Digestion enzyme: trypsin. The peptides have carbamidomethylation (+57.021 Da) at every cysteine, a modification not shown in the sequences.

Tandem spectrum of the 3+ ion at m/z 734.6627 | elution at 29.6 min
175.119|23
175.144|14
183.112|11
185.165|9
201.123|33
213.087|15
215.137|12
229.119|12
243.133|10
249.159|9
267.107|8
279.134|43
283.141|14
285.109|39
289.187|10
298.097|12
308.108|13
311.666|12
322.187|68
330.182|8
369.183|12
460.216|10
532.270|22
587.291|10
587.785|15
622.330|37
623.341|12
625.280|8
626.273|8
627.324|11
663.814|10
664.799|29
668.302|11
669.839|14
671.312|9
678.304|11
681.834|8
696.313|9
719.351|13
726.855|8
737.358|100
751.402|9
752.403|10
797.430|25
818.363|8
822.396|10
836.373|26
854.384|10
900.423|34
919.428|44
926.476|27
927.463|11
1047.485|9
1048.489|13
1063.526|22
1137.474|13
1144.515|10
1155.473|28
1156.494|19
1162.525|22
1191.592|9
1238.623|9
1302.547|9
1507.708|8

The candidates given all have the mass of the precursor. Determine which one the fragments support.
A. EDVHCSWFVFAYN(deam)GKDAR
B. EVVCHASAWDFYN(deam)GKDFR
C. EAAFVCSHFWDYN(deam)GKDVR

B: EVVCHASAWDFYN(deam)GKDFR.

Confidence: 99%
What each peak is: y_1 175.119; y_2 322.187; y_5 622.330; y_5²⁺ 311.666; y_6 737.358; y_6²⁺ 369.183; y_7 900.423; y_8 1047.485; y_9 1162.525; b_2 229.119; b_5 625.280; b_6 696.313; b_8 854.384; b_11 1302.547; y_6-H2O 719.351; y_9-H2O 1144.515; b_6-H2O 678.304; b_8-H2O 836.373; b_10-H2O 1137.474; a_2 201.123; int CH 298.097